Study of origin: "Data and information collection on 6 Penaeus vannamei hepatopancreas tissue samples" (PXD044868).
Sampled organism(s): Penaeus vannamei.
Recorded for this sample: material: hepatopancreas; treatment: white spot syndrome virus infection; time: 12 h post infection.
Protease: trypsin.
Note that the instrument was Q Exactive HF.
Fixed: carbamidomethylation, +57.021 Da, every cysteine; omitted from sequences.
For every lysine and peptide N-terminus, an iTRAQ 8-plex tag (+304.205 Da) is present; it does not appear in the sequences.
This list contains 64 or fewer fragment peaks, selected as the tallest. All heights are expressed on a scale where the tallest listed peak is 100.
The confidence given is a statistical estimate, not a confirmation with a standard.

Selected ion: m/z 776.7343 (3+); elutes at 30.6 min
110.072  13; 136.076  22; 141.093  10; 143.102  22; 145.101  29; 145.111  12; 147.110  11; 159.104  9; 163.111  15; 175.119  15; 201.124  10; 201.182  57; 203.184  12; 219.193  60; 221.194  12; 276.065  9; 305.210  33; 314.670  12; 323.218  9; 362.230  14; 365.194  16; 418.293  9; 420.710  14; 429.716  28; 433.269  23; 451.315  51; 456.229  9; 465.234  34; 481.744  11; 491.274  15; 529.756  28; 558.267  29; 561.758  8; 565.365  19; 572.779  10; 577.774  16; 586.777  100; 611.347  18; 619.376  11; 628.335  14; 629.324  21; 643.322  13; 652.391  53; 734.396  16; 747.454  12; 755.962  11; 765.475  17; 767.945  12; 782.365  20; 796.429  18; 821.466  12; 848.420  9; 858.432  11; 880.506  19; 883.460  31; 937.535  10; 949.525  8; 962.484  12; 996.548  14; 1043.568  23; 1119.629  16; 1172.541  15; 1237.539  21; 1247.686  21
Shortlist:
#1 GEHTEAEGGIYDISNK - 0.99
Modifications: only the fixed ones
Chemical formula: C86[13C]14H158N26[15N]2O35
Precursor mass error: -1.9 ppm
Bonds covered: 15 of 15
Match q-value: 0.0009
Peak assignments:
110.072  13 [imm(H)]; 136.076  22 [imm(Y)]; 141.093  10 [none]; 143.102  22 [none]; 145.101  29 [none]; 145.111  12 [none]; 147.110  11 [none]; 159.104  9 [none]; 163.111  15 [none]; 175.119  15 [none]; 201.124  10 [IS internal]; 201.182  57 [none]; 203.184  12 [none]; 219.193  60 [none]; 221.194  12 [none]; 276.065  9 [none]; 305.210  33 [intact tag]; 314.670  12 [b3^2]; 323.218  9 [none]; 362.230  14 [b1]; 365.194  16 [b4^2]; 418.293  9 [none]; 420.710  14 [b5-H2O^2]; 429.716  28 [b5^2]; 433.269  23 [none]; 451.315  51 [y1]; 456.229  9 [b6-H2O^2]; 465.234  34 [b6^2]; 481.744  11 [none]; 491.274  15 [b2]; 529.756  28 [b7^2]; 558.267  29 [b8^2]; 561.758  8 [none]; 565.365  19 [y2]; 572.779  10 [none]; 577.774  16 [b9-H2O^2]; 586.777  100 [b9^2]; 611.347  18 [none]; 619.376  11 [none]; 628.335  14 [b3]; 629.324  21 [none]; 643.322  13 [b10^2]; 652.391  53 [y3]; 734.396  16 [none]; 747.454  12 [y4-H2O]; 755.962  11 [none]; 765.475  17 [y4]; 767.945  12 [none]; 782.365  20 [b12^2]; 796.429  18 [none]; 821.466  12 [none]; 848.420  9 [none]; 858.432  11 [b5]; 880.506  19 [y5]; 883.460  31 [none]; 937.535  10 [none]; 949.525  8 [none]; 962.484  12 [none]; 996.548  14 [none]; 1043.568  23 [y6]; 1119.629  16 [none]; 1172.541  15 [b9]; 1237.539  21 [none]; 1247.686  21 [none]